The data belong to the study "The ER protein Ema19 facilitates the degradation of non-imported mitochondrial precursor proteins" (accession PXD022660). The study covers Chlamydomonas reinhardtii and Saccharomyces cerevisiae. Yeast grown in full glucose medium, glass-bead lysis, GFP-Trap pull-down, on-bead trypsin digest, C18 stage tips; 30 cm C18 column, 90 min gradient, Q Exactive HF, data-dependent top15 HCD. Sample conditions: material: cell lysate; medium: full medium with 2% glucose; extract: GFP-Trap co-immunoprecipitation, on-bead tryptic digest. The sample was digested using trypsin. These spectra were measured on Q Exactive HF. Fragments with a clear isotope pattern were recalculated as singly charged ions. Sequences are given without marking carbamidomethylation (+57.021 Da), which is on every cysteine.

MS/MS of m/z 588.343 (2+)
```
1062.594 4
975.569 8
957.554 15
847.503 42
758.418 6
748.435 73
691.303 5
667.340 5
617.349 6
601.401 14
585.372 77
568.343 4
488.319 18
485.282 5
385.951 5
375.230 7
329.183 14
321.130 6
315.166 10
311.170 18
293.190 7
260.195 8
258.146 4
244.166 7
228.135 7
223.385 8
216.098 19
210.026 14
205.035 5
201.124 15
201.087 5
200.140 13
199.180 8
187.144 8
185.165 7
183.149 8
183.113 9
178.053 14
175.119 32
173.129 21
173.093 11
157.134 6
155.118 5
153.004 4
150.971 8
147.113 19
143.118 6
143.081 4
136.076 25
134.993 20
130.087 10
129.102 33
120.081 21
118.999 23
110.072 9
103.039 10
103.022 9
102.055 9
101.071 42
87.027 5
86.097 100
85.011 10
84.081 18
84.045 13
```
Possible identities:
  LSQVYPTLVR (high, 99%)
Mods: none | Elemental formula: C54H90N14O15 | Share of listed intensity explained: 60% | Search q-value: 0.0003 | Protein match: Cop9 signalosome complex subunit 12 (CSN12, P47130) | Residues: 296-305 | Species: Saccharomyces cerevisiae | Neutral mass: 1174.671 Da | Residues whose order the peaks leave open: T7-V9
Peaks accounted for: 175.119 [y(1)], 488.319 [y(4)], 585.372 [y(5)], 293.190 [y(5)^2+], 748.435 [y(6)], 847.503 [y(7)], 975.569 [y(8)], 1062.594 [y(9)], 201.124 [b(2)], 329.183 [b(3)], 568.343 [y(5)-NH3], 957.554 [y(8)-H2O], 183.113 [b(2)-H2O], 311.170 [b(3)-H2O], 173.129 [a(2)], 200.140 [internal QV-CO], 216.098 [internal SQ], 228.135 [internal QV], 315.166 [internal SQV], 84.045 [immonium Q-NH3], 86.097 [immonium L/I], 101.071 [immonium Q], 136.076 [immonium Y]